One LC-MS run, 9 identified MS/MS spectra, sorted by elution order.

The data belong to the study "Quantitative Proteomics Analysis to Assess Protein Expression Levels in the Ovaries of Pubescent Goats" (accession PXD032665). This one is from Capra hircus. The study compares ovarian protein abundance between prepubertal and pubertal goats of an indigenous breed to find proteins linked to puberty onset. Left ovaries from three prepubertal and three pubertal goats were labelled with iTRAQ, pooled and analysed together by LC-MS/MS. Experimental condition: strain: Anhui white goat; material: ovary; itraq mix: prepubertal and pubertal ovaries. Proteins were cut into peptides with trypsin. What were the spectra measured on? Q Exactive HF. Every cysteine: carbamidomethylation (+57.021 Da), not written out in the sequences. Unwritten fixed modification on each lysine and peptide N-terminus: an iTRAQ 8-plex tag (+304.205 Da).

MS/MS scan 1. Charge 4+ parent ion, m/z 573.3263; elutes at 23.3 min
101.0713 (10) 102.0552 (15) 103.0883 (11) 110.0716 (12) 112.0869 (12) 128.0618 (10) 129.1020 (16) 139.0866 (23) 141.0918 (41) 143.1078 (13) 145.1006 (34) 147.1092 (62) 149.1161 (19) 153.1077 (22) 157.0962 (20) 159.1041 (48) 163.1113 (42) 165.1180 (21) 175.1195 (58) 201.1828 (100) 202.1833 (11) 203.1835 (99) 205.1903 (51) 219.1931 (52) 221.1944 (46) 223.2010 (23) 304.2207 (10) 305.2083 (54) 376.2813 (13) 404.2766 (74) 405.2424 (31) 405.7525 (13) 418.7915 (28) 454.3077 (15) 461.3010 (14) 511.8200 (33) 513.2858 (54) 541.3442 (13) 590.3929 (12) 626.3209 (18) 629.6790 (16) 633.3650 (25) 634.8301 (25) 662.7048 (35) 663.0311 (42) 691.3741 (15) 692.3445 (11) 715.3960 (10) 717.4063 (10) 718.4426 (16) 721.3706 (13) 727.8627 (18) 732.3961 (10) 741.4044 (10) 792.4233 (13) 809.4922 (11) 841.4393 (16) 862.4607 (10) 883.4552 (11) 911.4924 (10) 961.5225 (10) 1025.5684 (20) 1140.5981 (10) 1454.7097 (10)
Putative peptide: VKADQDSEAMKR (prob. 99%)
Error: -5.1 ppm
Marked peaks:
m/z 175.1195: y1
m/z 809.4922: y4
m/z 1025.5684: y6
m/z 513.2858: y6++
m/z 1140.5981: y7
m/z 634.8301: y8++
m/z 692.3445: y9++
m/z 1454.7097: y10
m/z 727.8627: y10++
m/z 629.6790: y11+++
m/z 404.2766: b1
m/z 418.7915: b2++
m/z 454.3077: b3++
m/z 511.8200: b4++
m/z 633.3650: b6++
m/z 741.4044: b8++
m/z 590.3929: y2-NH3
m/z 626.3209: y8-NH3++
m/z 732.3961: b8-H2O++
m/z 376.2813: a1
m/z 101.0713: Imm-Q
m/z 102.0552: Imm-E
m/z 112.0869: Imm-R-NH3

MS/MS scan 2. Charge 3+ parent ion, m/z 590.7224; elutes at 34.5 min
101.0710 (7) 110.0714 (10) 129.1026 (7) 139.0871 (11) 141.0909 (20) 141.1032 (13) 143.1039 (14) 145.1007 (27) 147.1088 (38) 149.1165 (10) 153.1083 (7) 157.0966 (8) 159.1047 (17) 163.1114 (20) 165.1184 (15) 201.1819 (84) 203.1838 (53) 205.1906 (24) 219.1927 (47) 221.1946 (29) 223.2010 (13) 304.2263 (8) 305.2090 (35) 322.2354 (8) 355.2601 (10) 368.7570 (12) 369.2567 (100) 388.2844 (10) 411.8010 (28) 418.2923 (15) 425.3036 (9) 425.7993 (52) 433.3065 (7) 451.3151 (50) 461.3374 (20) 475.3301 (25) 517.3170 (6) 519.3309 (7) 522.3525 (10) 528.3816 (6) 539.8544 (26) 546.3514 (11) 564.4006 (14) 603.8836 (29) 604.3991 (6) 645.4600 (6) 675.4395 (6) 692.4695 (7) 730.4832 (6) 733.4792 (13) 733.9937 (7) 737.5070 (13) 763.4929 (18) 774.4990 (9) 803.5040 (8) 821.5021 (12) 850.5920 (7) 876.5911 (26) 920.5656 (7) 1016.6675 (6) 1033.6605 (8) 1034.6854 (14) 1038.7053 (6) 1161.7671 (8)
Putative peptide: KLVEQLK (prob. 99%)
Error: -5.0 ppm
Marked peaks:
m/z 451.3151: y1
m/z 564.4006: y2
m/z 821.5021: y4
m/z 920.5656: y5
m/z 1033.6605: y6
m/z 737.5070: b1
m/z 369.2567: b1++
m/z 850.5920: b2
m/z 425.7993: b2++
m/z 475.3301: b3++
m/z 539.8544: b4++
m/z 603.8836: b5++
m/z 433.3065: y1-H2O
m/z 675.4395: y3-NH3
m/z 101.0710: Imm-Q
m/z 305.2090: cleaved tag

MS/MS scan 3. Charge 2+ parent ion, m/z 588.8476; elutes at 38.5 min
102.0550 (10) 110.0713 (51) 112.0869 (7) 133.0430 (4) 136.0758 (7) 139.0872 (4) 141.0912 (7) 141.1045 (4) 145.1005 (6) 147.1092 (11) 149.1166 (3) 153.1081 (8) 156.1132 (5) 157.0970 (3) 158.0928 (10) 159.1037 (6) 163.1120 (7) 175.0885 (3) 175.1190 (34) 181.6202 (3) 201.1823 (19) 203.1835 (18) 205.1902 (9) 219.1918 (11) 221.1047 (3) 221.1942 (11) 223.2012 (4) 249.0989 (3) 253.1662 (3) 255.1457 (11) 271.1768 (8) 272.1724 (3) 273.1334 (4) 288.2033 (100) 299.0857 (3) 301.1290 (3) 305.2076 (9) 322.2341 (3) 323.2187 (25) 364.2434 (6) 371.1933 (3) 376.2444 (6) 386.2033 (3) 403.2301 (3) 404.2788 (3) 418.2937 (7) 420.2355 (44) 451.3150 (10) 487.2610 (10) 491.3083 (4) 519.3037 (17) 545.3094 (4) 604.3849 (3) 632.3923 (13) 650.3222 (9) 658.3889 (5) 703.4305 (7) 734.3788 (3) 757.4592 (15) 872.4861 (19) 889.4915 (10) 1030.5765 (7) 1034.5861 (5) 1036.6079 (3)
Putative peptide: DVLAADLR (prob. 99%)
Error: -0.9 ppm
Marked peaks:
m/z 175.1190: y1
m/z 288.2033: y2
m/z 403.2301: y3
m/z 545.3094: y5
m/z 658.3889: y6
m/z 757.4592: y7
m/z 420.2355: b1
m/z 519.3037: b2
m/z 632.3923: b3
m/z 703.4305: b4
m/z 889.4915: b6
m/z 158.0928: y1-NH3
m/z 271.1768: y2-NH3
m/z 386.2033: y3-NH3
m/z 491.3083: a2
m/z 371.1933: internal LAAD
m/z 112.0869: Imm-R-NH3

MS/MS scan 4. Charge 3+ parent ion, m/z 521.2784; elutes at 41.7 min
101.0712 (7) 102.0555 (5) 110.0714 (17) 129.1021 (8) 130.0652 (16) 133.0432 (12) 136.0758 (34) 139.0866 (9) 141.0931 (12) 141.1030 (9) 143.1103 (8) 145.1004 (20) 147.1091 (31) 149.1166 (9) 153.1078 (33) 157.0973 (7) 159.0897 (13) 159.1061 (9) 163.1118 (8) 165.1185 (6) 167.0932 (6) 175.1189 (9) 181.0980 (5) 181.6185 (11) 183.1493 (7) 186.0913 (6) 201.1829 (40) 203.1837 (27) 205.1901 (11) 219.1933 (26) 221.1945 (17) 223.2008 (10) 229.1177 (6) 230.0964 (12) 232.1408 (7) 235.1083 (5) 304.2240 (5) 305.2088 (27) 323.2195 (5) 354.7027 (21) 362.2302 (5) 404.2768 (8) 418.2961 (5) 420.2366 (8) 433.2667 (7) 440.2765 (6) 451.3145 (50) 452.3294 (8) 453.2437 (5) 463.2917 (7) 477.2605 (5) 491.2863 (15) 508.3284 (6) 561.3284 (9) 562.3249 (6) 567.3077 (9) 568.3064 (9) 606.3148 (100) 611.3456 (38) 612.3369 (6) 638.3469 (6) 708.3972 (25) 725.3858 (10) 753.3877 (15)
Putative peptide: WDFTPCK (prob. 95%)
Error: -5.5 ppm
Marked peaks:
m/z 451.3145: y1
m/z 611.3456: y2
m/z 708.3972: y3
m/z 354.7027: y3++
m/z 491.2863: b1
m/z 606.3148: b2
m/z 753.3877: b3
m/z 463.2917: a1
m/z 725.3858: a3
m/z 133.0432: Imm-C(cam)
m/z 159.0897: Imm-W
m/z 305.2088: cleaved tag

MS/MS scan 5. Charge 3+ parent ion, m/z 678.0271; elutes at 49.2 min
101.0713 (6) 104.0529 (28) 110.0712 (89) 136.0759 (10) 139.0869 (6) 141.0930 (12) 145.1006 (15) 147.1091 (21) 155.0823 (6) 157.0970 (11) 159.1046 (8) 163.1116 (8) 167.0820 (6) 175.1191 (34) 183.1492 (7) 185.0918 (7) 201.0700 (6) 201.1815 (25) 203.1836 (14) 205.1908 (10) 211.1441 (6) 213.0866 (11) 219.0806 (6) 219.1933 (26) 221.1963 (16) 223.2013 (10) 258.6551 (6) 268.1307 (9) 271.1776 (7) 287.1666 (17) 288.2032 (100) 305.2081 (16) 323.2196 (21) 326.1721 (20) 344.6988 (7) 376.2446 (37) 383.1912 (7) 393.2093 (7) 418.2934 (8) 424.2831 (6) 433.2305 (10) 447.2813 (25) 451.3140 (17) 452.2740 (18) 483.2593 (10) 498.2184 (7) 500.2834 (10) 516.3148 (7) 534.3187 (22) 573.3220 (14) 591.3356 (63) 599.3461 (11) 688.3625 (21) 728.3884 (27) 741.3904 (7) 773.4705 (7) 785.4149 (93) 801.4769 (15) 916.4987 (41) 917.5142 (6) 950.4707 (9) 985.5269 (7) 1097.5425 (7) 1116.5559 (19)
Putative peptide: AASGPLDMSLPSTPDIR (prob. 99%)
Error: -0.9 ppm
Marked peaks:
m/z 175.1191: y1
m/z 288.2032: y2
m/z 500.2834: y4
m/z 688.3625: y6
m/z 785.4149: y7
m/z 393.2093: y7++
m/z 985.5269: y9
m/z 1116.5559: y10
m/z 376.2446: b1
m/z 447.2813: b2
m/z 534.3187: b3
m/z 591.3356: b4
m/z 801.4769: b6
m/z 916.4987: b7
m/z 271.1776: y2-NH3
m/z 483.2593: y4-NH3
m/z 516.3148: b3-H2O
m/z 573.3220: b4-H2O
m/z 155.0823: internal GP
m/z 157.0970: internal PS-CO
m/z 167.0820: internal PS-H2O
m/z 183.1492: internal PL-CO
m/z 185.0918: internal PS
m/z 201.0700: internal MS-H2O
m/z 211.1441: internal PL
m/z 213.0866: internal PD
m/z 219.0806: internal MS
m/z 326.1721: internal PLD
m/z 383.1912: internal GPLD
m/z 498.2184: internal PSTPD
m/z 104.0529: Imm-M

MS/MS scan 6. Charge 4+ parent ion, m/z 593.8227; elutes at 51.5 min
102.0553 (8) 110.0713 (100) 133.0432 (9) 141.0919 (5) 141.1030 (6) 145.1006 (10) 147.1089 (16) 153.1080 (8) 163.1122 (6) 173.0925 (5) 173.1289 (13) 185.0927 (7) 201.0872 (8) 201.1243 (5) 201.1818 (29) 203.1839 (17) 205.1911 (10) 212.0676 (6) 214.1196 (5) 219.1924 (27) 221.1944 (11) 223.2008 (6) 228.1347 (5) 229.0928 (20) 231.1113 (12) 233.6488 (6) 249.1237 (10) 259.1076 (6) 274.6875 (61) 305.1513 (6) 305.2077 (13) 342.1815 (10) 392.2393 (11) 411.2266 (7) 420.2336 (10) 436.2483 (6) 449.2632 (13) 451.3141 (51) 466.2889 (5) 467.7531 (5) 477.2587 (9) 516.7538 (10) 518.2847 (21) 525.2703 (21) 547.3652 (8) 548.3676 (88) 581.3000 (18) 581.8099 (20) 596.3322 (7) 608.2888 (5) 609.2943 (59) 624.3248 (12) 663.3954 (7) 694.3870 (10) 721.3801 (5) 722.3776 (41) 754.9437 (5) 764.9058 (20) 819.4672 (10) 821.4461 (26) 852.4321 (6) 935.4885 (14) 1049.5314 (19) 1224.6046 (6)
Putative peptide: SGCIVNNLAEFTVDPK (prob. 99%)
Error: -2.1 ppm
Marked peaks:
m/z 451.3141: y1
m/z 548.3676: y2
m/z 274.6875: y2++
m/z 663.3954: y3
m/z 392.2393: b1
m/z 449.2632: b2
m/z 609.2943: b3
m/z 722.3776: b4
m/z 821.4461: b5
m/z 935.4885: b6
m/z 1049.5314: b7
m/z 581.3000: a3
m/z 694.3870: a4
m/z 102.0553: Imm-E
m/z 133.0432: Imm-C(cam)

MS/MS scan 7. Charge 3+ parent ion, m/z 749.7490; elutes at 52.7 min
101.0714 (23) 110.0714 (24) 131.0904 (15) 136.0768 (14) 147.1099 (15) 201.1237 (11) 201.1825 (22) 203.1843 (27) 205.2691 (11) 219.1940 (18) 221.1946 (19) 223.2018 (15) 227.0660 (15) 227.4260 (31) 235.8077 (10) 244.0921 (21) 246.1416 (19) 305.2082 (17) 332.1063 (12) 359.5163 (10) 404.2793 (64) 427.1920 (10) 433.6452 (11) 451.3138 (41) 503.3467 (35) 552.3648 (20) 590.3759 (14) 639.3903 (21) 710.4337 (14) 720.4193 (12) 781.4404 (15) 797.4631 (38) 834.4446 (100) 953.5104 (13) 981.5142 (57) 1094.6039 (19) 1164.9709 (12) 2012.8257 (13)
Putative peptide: VVSEDFLQDISASTK (prob. 99%)
Error: -0.2 ppm
Marked peaks:
m/z 451.3138: y1
m/z 552.3648: y2
m/z 639.3903: y3
m/z 710.4337: y4
m/z 797.4631: y5
m/z 404.2793: b1
m/z 503.3467: b2
m/z 590.3759: b3
m/z 834.4446: b5
m/z 981.5142: b6
m/z 1094.6039: b7
m/z 201.1237: internal IS
m/z 244.0921: internal QD
m/z 332.1063: internal SED
m/z 101.0714: Imm-Q
m/z 305.2082: cleaved tag

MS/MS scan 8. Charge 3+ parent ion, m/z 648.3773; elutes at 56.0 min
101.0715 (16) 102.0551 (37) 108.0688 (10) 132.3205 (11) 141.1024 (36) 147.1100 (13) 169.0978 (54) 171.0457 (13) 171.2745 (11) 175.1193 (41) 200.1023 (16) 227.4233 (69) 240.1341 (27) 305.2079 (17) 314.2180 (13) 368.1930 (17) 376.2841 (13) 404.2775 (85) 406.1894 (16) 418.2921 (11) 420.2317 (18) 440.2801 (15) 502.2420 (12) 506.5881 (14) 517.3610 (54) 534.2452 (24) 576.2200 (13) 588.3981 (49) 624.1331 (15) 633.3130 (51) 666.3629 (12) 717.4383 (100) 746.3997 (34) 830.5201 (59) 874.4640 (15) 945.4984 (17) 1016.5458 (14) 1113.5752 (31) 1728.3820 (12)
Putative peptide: VLAELPAAQLVQACR (prob. 90%)
Error: +6.4 ppm
Marked peaks:
m/z 175.1193: y1
m/z 406.1894: y3
m/z 534.2452: y4
m/z 633.3130: y5
m/z 746.3997: y6
m/z 874.4640: y7
m/z 945.4984: y8
m/z 1016.5458: y9
m/z 1113.5752: y10
m/z 404.2775: b1
m/z 517.3610: b2
m/z 588.3981: b3
m/z 717.4383: b4
m/z 830.5201: b5
m/z 376.2841: a1
m/z 141.1024: internal PA-CO
m/z 169.0978: internal PA
m/z 200.1023: internal AQ
m/z 240.1341: internal PAA
m/z 368.1930: internal PAAQ
m/z 101.0715: Imm-Q
m/z 102.0551: Imm-E

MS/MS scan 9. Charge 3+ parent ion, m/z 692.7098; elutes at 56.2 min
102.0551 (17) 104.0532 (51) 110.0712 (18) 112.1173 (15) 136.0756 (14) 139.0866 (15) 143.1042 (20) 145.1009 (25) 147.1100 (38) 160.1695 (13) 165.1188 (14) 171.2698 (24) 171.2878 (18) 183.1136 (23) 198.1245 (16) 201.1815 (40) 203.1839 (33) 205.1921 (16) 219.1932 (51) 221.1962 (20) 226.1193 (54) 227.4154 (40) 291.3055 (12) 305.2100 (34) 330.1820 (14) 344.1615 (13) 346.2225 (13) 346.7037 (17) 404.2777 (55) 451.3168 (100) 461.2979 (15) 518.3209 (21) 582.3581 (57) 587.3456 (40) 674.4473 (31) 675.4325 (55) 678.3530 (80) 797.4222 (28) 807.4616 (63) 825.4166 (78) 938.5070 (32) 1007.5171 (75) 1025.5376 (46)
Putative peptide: VGGCFLSLMPQMK (prob. 99%)
Error: -5.6 ppm
Marked peaks:
m/z 451.3168: y1
m/z 582.3581: y2
m/z 807.4616: y4
m/z 404.2777: b1
m/z 461.2979: b2
m/z 518.3209: b3
m/z 678.3530: b4
m/z 825.4166: b5
m/z 938.5070: b6
m/z 1025.5376: b7
m/z 1007.5171: b7-H2O
m/z 797.4222: a5
m/z 198.1245: internal PQ-CO
m/z 226.1193: internal PQ
m/z 104.0532: Imm-M
m/z 305.2100: cleaved tag